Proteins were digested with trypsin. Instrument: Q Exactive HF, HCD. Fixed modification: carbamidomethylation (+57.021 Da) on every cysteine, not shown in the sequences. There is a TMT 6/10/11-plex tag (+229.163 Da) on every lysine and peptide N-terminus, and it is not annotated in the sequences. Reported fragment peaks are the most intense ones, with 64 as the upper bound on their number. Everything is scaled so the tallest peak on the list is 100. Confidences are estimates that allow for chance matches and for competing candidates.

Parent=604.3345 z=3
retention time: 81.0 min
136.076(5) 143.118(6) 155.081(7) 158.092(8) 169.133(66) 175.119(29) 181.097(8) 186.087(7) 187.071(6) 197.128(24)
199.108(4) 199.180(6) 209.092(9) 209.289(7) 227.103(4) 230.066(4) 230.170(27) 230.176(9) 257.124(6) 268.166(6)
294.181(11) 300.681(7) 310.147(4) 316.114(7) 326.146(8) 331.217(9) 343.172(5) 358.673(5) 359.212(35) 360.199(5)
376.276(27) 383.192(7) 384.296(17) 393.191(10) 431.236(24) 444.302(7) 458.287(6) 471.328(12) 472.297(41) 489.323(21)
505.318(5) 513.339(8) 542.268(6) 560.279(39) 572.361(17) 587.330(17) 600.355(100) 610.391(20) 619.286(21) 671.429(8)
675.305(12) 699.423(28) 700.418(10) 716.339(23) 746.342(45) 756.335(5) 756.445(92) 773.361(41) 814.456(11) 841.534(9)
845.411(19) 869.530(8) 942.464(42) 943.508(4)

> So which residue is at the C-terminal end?
Arginine (R)

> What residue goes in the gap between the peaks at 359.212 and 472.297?
The step is 113.085; leucine or isoleucine (L/I) has residue mass 113.084 and matches it.

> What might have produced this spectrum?
ELQVGIPVADEAGQR [0.99]

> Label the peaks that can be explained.
y1 175.119, y3 360.199, y4 431.236, y5 560.279, y6 675.305, y7 746.342, y8 845.411, y9 942.464, b1 359.212, b2 472.297, b3 600.355, b4 699.423, b5 756.445, b6 869.530, y1-NH3 158.092, y3-NH3 343.172, y5-H2O 542.268, a1 331.217, a2 444.302, a3 572.361, a4 671.429, a6 841.534, int. PV-CO 169.133, int. GQ 186.087, int. AD 187.071, int. PV 197.128, int. AGQ 257.124, int. GIP 268.166, int. ADE 316.114, int. PVAD 383.192, intact tag 230.170

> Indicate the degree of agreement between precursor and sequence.
Error +1.6 ppm vs. calculated m/z 604.3335.

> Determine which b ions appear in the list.
b1, b2, b3, b4, b5 and b6.